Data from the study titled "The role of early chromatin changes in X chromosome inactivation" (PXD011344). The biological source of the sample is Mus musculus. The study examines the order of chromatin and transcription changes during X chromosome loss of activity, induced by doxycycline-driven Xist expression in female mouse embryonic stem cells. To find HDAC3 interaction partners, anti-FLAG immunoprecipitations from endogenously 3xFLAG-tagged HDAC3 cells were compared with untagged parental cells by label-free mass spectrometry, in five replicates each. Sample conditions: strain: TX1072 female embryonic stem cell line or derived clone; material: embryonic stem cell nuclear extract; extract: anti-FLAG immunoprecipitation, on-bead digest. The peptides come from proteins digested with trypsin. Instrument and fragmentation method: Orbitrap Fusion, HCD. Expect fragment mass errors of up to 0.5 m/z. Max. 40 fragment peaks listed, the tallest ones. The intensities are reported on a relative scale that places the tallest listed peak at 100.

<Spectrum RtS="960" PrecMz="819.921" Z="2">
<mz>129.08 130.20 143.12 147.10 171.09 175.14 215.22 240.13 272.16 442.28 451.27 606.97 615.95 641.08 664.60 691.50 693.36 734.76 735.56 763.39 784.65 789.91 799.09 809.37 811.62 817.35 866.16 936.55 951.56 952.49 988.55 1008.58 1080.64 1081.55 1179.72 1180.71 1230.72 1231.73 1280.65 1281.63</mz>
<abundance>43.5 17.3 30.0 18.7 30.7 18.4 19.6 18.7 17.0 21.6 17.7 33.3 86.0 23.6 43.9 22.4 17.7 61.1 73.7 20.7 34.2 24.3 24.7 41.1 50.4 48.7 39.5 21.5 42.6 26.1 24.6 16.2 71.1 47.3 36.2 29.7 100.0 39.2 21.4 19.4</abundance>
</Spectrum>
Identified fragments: y1 (175.14) | y3 (451.27) | y5 (693.36) | y7 (951.56) | y8 (1080.64) | y9 (1179.72) | y10 (1280.65) | y10 2+ (641.08) | y11 2+ (691.50) | y12 2+ (734.76) | y13 2+ (784.65) | b2 (171.09) | b8 (817.35) | b3-H2O (240.13) | b5-H2O (442.28) | a2 (143.12) | y7 13C (952.49) | y8 13C (1081.55) | y9 13C (1180.71) | y10 13C (1281.63)
Assignment: AVSTTVEEENKLYR
Estimated confidence: 0.99
Could also be: n/a
Molecular formula: C70H115N19O26
Calculated monoisotopic mass: 1637.8261 Da
Intensity explained: 46%
Cleavages seen: 11 of 13
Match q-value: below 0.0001
Organism: Mus musculus